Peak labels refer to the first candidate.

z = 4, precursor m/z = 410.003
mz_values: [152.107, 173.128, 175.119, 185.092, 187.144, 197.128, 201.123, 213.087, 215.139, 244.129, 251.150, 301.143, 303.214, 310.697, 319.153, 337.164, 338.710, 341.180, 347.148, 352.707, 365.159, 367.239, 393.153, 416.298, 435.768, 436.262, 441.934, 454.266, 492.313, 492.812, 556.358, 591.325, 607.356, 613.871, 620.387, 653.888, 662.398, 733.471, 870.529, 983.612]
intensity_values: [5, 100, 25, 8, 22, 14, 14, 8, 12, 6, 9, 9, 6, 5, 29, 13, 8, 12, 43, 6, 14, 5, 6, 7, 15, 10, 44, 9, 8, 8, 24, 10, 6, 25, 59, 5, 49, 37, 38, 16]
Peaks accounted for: 175.12 [y1], 303.21 [y2], 416.30 [y3], 620.39 [y5], 310.70 [y5²⁺], 733.47 [y6], 367.24 [y6²⁺], 870.53 [y7], 435.77 [y7²⁺], 983.61 [y8], 492.31 [y8²⁺], 556.36 [y9²⁺], 613.87 [y10²⁺], 662.40 [y11²⁺], 441.93 [y11³⁺], 215.14 [b2], 653.89 [y11-NH3²⁺], 197.13 [b2-H2O], 187.14 [a2], 173.13 [TV-CO internal], 185.09 [PD-CO internal], 201.12 [TV internal], 213.09 [PD internal], 244.13 [DK internal], 251.15 [LH internal], 341.18 [PDK internal], 454.27 [PDKL internal], 591.33 [PDKLH internal], 492.81 [y8²⁺ isotope]
What it could be:
#1 ITVPDKLHLGFIKR, 99%
Chemical formula: C77H129N21O18 | Monoisotopic mass: 1635.9824 Da | Intensity explained: 80% | Bond coverage: 11 of 13 | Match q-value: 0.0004 | From protein: Myosin heavy chain V (MyoV, Q9U487) | Location: 1835-1848 | Neutral mass: 1635.983 Da

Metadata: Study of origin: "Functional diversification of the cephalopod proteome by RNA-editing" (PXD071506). Species in the dataset: Homo sapiens and Doryteuthis pealeii. Cleaved with trypsin. Acquired on Orbitrap Exploris 480 with HCD.